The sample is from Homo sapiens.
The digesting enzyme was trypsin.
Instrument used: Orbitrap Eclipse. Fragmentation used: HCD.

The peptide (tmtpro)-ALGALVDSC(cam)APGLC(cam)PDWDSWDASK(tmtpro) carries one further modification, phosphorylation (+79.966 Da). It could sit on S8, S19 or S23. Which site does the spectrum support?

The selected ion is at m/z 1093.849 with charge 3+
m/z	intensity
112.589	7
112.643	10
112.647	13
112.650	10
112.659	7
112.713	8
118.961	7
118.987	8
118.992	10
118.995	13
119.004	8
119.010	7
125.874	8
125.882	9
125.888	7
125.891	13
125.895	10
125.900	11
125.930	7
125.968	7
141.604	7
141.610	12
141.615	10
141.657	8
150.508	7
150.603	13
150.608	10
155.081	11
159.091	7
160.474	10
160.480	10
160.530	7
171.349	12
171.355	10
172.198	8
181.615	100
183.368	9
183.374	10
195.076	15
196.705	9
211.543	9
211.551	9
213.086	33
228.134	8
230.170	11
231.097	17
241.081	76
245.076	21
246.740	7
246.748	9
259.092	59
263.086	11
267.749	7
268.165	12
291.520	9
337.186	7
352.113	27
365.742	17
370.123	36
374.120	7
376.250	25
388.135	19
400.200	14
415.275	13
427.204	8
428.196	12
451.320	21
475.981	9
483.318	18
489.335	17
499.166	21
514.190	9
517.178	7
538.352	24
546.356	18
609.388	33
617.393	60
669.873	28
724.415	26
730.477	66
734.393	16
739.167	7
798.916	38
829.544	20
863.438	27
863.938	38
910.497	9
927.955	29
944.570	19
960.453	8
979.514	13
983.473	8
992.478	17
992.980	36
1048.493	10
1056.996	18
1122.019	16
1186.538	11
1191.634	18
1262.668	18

Ion(s) y2 at 538.352, y3 at 609.388 and y4 at 724.415: match for S19, no match for S23. Modification at S19 explains b9 at 1191.634 and b10 at 1262.668; modification at S8 does not. The modification sits at S19, so the peptide is (tmtpro)-ALGALVDSC(cam)APGLC(cam)PDWDS(ph)WDASK(tmtpro).

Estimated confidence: 0.99
Fragment assignments: Imm-W at 159.09 | internal-PGL at 268.17 | b1 at 376.25 | internal-PGLC(cam) at 428.20 | y1 at 451.32 | b2 at 489.34 | internal-PDWD at 514.19 | y2 at 538.35 | b3 at 546.36 | y3 at 609.39 | b4 at 617.39 | y4 at 724.42 | b5 at 730.48 | b6 at 829.54 | y5 at 910.50 | b7 at 944.57 | y14-H3PO4^2 at 960.45 | y6-H3PO4 at 979.51 | b9 at 1191.63 | b10 at 1262.67